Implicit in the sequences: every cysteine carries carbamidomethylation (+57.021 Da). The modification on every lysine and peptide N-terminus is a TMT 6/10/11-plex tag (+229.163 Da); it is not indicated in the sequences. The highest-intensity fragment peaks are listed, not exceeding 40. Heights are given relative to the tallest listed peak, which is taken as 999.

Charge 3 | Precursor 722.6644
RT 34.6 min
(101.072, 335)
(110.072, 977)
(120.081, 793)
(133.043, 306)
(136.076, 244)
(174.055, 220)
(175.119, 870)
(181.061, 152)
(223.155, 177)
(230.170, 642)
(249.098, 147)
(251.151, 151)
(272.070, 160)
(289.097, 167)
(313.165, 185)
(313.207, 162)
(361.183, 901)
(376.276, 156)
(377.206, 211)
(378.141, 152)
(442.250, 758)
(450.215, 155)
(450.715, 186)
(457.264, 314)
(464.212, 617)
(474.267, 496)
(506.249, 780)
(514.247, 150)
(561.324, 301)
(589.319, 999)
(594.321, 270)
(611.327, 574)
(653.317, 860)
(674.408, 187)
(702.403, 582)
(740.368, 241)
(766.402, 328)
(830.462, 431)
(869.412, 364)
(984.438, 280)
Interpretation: M[Oxidation]EFLQCQDEEHIGER
Est. probability: 0.99
Elemental formula: C87[13C]4H141N24[15N]O32S2
Precursor mass error: -0.3 ppm
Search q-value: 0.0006
Taxon: Mus musculus
Observed mass: 2164.971 Da
Peak annotations:
- y1, 175.119
- y3, 361.183
- y4, 474.267
- y5, 611.327
- y6, 740.368
- y7, 869.412
- y8, 984.438
- b1, 377.206
- b2, 506.249
- b3, 653.317
- b4, 766.402
- b2-CH4SO, 442.250
- b3-CH4SO, 589.319
- b4-CH4SO, 702.403
- b5-CH4SO, 830.462
- internal-HI-CO, 223.155
- internal-HI, 251.151
- internal-QC, 289.097
- imm(Q), 101.072
- imm(H), 110.072
- imm(F), 120.081
- imm(C(cam)), 133.043
- tag ion, 230.170

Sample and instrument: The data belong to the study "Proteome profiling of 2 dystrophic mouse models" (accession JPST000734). The sample was prepared from Mus musculus. Experimental condition: strain: C57BL/6 background; material: tibialis anterior muscle; health: mixed: healthy and Duchenne muscular dystrophy models; time: 16 weeks of age; multiplexed genotypes: wild type, mdx, mdx52 (3 mice each); fraction: IEF fraction 31. For digestion, trypsin was used. Tandem mass spectra were obtained on Q Exactive by means of HCD fragmentation.